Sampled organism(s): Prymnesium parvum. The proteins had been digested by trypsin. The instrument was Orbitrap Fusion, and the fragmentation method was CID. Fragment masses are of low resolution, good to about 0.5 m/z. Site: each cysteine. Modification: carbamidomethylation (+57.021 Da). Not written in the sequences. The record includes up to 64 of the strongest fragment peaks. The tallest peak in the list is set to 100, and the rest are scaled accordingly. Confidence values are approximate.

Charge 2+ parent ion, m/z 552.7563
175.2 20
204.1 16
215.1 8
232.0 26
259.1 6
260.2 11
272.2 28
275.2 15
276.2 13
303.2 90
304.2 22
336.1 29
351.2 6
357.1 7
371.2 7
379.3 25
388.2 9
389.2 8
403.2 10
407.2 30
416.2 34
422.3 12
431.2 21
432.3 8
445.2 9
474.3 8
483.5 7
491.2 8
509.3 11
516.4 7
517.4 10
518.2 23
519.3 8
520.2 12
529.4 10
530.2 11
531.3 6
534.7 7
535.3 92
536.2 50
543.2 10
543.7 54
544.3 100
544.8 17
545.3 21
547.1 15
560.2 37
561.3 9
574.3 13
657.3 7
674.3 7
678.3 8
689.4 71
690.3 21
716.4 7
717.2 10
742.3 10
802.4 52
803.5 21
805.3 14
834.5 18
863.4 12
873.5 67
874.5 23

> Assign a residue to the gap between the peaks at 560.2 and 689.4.
Observed difference: 129.2. Matching residue: glutamate (E). Residue mass: 129.0.

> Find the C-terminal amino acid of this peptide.
Arginine, written R.

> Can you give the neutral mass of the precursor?
1103.498 Da, from (m/z − 1.00728) × 2.

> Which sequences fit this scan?
1. CAALEEQQR (prob. 99%)

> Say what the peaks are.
{"303.2": "y2 or b3", "689.4": "y5", "873.5": "y7", "543.7": "precursor-H2O++", "802.4": "y6", "560.2": "y4", "416.2": "b4", "232.0": "b2", "874.5": "y7 iso1", "803.5": "y6 iso1", "431.2": "y3", "690.3": "y5 iso1", "175.2": "y1", "204.1": "a2", "275.2": "a3", "561.3": "y4 iso1", "388.2": "a4", "432.3": "y3 iso1", "674.3": "b6", "657.3": "b6-NH3"}

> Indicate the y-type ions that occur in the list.
y1, y3, y4, y5, y6 and y7.

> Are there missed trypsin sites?
No missed sites.